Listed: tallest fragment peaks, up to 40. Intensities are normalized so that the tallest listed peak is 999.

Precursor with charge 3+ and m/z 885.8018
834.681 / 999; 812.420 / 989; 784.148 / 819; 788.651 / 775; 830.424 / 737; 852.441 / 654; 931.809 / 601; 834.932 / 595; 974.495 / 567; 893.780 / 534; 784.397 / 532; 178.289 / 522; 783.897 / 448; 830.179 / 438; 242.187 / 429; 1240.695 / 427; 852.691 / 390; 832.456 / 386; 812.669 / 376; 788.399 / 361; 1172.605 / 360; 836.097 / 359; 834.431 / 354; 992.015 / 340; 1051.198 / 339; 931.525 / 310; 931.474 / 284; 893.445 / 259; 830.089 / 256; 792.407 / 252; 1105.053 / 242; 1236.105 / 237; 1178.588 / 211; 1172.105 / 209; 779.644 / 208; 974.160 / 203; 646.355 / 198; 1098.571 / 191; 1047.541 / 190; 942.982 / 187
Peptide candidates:
- IAQFNVVSEAHNE(+14.02)GTIVSVSDGVIR (unlikely)
- IAQFNVVSE(+14.02)AHNEGTIVSVSDGVIR (unlikely)
Fragment assignments for the first candidate:
832.46	y8
1172.61	y22^2 M+1
992.02	y19^2
931.53	y9
1172.11	y22^2
646.36	y6
1098.57	y21^2

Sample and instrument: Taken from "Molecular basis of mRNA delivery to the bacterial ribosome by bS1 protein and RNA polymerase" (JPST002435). Sample origin: Escherichia coli. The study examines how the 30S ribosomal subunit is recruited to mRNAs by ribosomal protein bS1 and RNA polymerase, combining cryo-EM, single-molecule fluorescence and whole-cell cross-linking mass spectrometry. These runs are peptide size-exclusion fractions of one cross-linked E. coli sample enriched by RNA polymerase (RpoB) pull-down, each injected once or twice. Recorded for this sample: fraction: peptide SEC fraction 7. Proteins were digested with trypsin. The fragmentation method was HCD, and the measurements were made on Orbitrap Fusion Lumos.